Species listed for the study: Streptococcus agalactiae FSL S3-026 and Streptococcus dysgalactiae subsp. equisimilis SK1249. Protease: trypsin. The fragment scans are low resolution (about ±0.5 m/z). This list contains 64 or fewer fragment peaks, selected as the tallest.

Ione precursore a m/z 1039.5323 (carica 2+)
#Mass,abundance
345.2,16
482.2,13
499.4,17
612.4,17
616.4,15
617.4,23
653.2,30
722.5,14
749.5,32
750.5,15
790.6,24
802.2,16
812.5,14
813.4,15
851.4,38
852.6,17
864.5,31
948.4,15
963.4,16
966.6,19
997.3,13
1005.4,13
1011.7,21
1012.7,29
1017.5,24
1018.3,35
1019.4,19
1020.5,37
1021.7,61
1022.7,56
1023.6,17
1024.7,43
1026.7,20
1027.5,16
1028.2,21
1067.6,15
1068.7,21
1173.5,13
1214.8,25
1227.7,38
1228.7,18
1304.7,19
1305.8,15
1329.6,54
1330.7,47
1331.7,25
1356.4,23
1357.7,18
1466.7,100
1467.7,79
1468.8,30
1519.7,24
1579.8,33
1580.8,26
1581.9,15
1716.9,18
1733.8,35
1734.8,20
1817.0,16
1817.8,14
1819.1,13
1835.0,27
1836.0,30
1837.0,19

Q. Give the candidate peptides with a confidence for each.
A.
#1 AINSLLHDFTDEYTITPK: high

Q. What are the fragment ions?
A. 345.2 y3, 722.5 y6, 851.4 y7, 966.6 y8, 1067.6 y9, 1214.8 y10, 1329.6 y11, 1466.7 y12, 1579.8 y13, 790.6 y13++, 499.4 b5, 612.4 b6, 749.5 b7, 864.5 b8, 1011.7 b9, 1227.7 b11, 1519.7 b13, 1733.8 b15, 1835.0 b16, 482.2 b5-NH3, 1716.9 b15-NH3, 1817.0 b16-H2O, 750.5 b7 isotope, 852.6 y7 isotope, 1228.7 b11 isotope, 1330.7 y11 isotope, 1467.7 y12 isotope, 1580.8 y13 isotope, 1734.8 b15 isotope, 1836.0 b16 isotope

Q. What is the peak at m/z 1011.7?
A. The identity of the m/z 1011.7 peak is b9: the first 9 residues (AINSLLHDF), charge 1+.

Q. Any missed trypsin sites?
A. Missed sites: 0.